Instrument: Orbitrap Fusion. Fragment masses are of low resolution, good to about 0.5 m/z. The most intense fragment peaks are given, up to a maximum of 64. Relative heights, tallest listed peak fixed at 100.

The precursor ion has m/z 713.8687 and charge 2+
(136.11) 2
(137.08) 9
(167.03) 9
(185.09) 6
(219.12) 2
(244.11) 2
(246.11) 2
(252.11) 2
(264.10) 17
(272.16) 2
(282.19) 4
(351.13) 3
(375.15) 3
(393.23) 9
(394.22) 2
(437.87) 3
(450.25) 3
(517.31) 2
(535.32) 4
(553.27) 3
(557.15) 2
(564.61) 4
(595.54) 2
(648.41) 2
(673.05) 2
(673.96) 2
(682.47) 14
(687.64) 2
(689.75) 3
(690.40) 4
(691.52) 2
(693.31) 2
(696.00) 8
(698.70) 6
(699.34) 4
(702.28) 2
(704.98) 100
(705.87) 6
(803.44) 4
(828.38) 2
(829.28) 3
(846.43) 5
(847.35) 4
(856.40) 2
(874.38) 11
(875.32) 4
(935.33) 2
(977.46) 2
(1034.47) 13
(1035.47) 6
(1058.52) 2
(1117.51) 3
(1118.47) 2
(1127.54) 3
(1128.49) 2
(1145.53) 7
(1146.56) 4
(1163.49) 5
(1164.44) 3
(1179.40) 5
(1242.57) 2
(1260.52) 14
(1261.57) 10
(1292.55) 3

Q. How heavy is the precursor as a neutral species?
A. 1425.723 Da, which is the difference m/z − 1.00728 multiplied by 2.

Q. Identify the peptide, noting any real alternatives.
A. R[Label:13C(6)15N(4)]PEGPGAQAPSSPR[Label:13C(6)15N(4)], very strong, 99%

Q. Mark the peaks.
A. y1-H2O (167.03), y1 (185.09), b2-H2O (246.11), b2 (264.10), y2 (282.19), y3-H2O (351.13), b3-H2O (375.15), b3 (393.23), b3 isotope (394.22), b4 (450.25), y5-H2O (535.32), y5 (553.27), prec-H2O++ (704.98), b8 (803.44), a9 (846.43), b9-H2O (856.40), b9 (874.38), b9 isotope (875.32), y10 (977.46), y11 (1034.47), y11 isotope (1035.47), b11 (1058.52), a12 (1117.51), b12-H2O (1127.54), y12 (1163.49), y12 isotope (1164.44), y13 (1260.52), y13 isotope (1261.57)

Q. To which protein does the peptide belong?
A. Alpha-taxilin (TXLNA, P40222), residues 504 to 517.

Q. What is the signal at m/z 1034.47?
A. m/z 1034.47 is y11: the last 11 residues (GPGAQAPSSPR), charge 1+.

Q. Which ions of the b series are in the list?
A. b2, b3, b4, b8, b9 and b11.

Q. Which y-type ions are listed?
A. y1, y2, y5, y10, y11, y12 and y13.